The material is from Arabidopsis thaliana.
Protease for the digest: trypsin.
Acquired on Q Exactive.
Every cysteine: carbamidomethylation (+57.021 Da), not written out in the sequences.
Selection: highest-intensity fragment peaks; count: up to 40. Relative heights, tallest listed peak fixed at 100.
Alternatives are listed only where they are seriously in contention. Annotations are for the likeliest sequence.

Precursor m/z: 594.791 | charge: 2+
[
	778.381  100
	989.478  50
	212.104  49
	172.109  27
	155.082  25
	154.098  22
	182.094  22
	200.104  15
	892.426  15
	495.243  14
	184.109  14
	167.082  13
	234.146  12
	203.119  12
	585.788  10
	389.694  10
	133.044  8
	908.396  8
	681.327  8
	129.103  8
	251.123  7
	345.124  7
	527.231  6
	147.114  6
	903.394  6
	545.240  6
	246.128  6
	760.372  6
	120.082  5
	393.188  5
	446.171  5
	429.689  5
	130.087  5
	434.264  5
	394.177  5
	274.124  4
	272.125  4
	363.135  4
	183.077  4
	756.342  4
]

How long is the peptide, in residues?
11 residues.

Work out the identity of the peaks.
147.11 is y1, 234.15 is y2, 434.26 is y4, 681.33 is y6, 778.38 is y7, 389.69 is y7(2+), 892.43 is y8, 989.48 is y9, 495.24 is y9(2+), 200.10 is b2, 129.10 is y1-H2O, 130.09 is y1-NH3, 760.37 is y7-H2O, 182.09 is b2-H2O, 183.08 is b2-NH3, 393.19 is b4-H2O, 394.18 is b4-NH3, 172.11 is a2, 585.79 is precursor-H2O(2+), 184.11 is internal-PN-CO, 212.10 is internal-PN, 345.12 is internal-PSC, 446.17 is internal-PSCT, 545.24 is internal-PSCTV, 133.04 is imm C(cam)

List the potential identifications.
QAPNPSCTVSK (very high, 99%)

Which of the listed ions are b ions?
b2.

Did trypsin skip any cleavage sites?
Missed sites: 0.